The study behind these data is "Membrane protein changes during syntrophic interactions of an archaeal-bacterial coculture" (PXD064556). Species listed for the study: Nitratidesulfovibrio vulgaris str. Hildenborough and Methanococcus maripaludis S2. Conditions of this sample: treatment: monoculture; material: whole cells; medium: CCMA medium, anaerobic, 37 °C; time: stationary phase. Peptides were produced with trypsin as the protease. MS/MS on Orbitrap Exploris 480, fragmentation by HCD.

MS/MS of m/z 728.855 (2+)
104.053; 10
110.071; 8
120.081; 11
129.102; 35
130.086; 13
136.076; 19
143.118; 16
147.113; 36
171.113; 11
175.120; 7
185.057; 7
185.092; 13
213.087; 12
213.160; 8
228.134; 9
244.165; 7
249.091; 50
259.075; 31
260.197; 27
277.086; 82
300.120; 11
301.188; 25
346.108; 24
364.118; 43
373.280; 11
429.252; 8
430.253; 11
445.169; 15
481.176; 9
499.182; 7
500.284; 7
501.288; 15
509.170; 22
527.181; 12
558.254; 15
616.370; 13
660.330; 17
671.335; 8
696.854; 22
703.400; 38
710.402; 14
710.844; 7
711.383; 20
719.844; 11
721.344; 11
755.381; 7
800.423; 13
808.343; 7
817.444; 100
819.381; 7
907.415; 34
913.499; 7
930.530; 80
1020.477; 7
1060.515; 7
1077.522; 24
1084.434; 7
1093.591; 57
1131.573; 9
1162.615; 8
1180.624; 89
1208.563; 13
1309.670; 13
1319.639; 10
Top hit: M(ox)ESYLNSNEIIK
ID confidence: very high, 99%
Mods: oxidation on M1
Theoretical neutral mass: 1455.6915 Da
Matched intensity: 70%
Backbone bonds with an ion: 10 of 11
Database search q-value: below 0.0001
Stretches of unproven order: N8-E9
Peak annotations: 817.444: y7; 1180.624: y10; 277.086: b2; 930.530: y8; 1093.591: y9; 249.091: a2; 364.118: b3; 703.400: y6; 147.113: y1; 129.102: y1-H2O; 259.075: b2-H2O; 260.197: y2; 346.108: b3-H2O; 509.170: b4-H2O; 696.854: parent-CH4SO 2+; 136.076: Y immonium; 445.169: int. NSNE; 1309.670: y11; 616.370: y5; 130.086: y1-NH3; 800.423: y7-NH3; 527.181: b4; 213.087: b2-CH4SO; 719.844: parent-H2O 2+; 373.280: y3; 300.120: b3-CH4SO; 104.053: M immonium; 228.134: int. LN; 1162.615: y10-H2O; 913.499: y8-NH3; 1084.434: b9